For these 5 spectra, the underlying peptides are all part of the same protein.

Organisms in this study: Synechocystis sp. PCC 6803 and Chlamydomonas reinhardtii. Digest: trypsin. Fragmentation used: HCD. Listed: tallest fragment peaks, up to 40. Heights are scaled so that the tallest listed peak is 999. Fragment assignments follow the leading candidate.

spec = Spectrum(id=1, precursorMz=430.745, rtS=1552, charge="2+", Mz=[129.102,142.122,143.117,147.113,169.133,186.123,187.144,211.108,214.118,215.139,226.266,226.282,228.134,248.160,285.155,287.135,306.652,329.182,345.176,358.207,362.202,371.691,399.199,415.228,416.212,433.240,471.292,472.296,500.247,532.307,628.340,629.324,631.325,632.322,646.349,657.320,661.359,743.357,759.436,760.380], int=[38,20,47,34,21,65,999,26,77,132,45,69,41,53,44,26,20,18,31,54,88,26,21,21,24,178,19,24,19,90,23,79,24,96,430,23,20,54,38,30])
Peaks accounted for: 147.113 y1 | 248.160 y2 | 362.202 y3 | 433.240 y4 | 532.307 y5 | 646.349 y6 | 759.436 y7 | 215.139 b2 | 329.182 b3 | 129.102 y1-H2O | 345.176 y3-NH3 | 415.228 y4-H2O | 416.212 y4-NH3 | 628.340 y6-H2O | 629.324 y6-NH3 | 187.144 a2 | 186.123 int(NV-CO) | 214.118 int(NV) | 228.134 int(LN) | 285.155 int(NVA) | 287.135 int(ANT) | 399.199 int(NVAN)
Candidate: TLNVANTK
Chance of being right: 0.99

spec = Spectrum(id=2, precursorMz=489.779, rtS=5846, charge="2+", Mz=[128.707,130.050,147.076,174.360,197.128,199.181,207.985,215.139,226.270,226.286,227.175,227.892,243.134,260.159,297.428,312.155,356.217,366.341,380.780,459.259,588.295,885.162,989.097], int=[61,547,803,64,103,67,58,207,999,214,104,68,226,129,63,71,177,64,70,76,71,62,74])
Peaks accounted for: 147.076 y1 | 260.159 y2 | 243.134 b2 | 356.217 b3 | 130.050 y1-NH3 | 215.139 a2 | 199.181 int(II-CO) | 227.175 int(II)
Candidate: EIIIYSLQ
Chance of being right: 0.98

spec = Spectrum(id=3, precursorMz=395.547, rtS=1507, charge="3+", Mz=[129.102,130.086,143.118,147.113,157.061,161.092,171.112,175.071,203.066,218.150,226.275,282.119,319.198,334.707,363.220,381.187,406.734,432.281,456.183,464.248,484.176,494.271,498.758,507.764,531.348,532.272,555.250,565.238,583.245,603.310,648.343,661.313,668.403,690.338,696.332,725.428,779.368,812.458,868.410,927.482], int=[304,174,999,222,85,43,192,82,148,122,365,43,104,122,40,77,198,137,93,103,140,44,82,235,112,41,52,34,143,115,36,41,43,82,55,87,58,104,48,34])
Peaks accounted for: 147.113 y1 | 218.150 y2 | 319.198 y3 | 432.281 y4 | 531.348 y5 | 668.403 y6 | 334.707 y6^2 | 725.428 y7 | 363.220 y7^2 | 812.458 y8 | 406.734 y8^2 | 927.482 y9 | 464.248 y9^2 | 507.764 y10^2 | 171.112 b2 | 129.102 y1-H2O | 130.086 y1-NH3 | 498.758 y10-H2O^2 | 143.118 a2 | 175.071 int(SD-CO) | 203.066 int(SD) | 282.119 int(SGH) | 381.187 int(SGHV)
Candidate: AVSDSGHVITAK
Chance of being right: 0.99

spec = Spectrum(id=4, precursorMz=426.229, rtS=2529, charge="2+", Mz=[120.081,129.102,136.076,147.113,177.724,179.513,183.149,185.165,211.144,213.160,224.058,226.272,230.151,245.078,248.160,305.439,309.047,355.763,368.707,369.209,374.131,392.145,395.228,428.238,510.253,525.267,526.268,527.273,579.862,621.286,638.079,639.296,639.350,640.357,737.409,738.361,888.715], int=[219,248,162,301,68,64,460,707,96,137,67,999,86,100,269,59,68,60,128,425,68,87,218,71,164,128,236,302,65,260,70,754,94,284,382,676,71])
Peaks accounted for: 147.113 y1 | 248.160 y2 | 395.228 y3 | 510.253 y4 | 639.296 y5 | 738.361 y6 | 213.160 b2 | 129.102 y1-H2O | 230.151 y2-H2O | 621.286 y5-H2O | 185.165 a2 | 245.078 int(ED) | 374.131 int(EDF-H2O) | 392.145 int(EDF) | 120.081 immonium F
Candidate: IVEDFTK
Chance of being right: 0.99

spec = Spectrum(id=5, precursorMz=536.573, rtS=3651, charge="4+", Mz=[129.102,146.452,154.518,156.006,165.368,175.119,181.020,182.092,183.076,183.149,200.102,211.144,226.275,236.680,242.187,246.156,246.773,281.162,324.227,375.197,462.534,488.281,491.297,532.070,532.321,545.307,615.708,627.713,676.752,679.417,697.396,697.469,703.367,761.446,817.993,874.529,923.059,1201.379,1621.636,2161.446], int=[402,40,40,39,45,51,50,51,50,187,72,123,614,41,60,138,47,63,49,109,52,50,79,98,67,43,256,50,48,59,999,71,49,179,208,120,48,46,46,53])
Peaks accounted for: 175.119 y1 | 246.156 y2 | 375.197 y3 | 488.281 y4 | 545.307 y5 | 703.367 y7 | 697.396 y13^2 | 761.446 y14^2 | 817.993 y15^2 | 874.529 y16^2 | 923.059 y17^2 | 615.708 y17^3 | 200.102 b2 | 182.092 b2-H2O | 183.076 b2-NH3 | 281.162 b3-H2O | 491.297 b5-H2O | 532.070 p-H2O^4 | 532.321 p-NH3^4 | 183.149 int(PI-CO) | 211.144 int(PI) | 242.187 int(LK) | 324.227 int(PIL)
Candidate: QAVPILKPQRPIVGTGLEAR
Chance of being right: 0.99

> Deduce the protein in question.
DNA-directed RNA polymerase subunit beta N-terminal section (rpoB1, Q8HTL6, Chlamydomonas reinhardtii).

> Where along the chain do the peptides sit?
TLNVANTK (400-407), IVEDFTK (722-728), QAVPILKPQRPIVGTGLEAR (772-791), AVSDSGHVITAK (792-803), EIIIYSLQ (815-822).

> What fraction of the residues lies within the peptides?
55 of 822 amino acid residues (7%).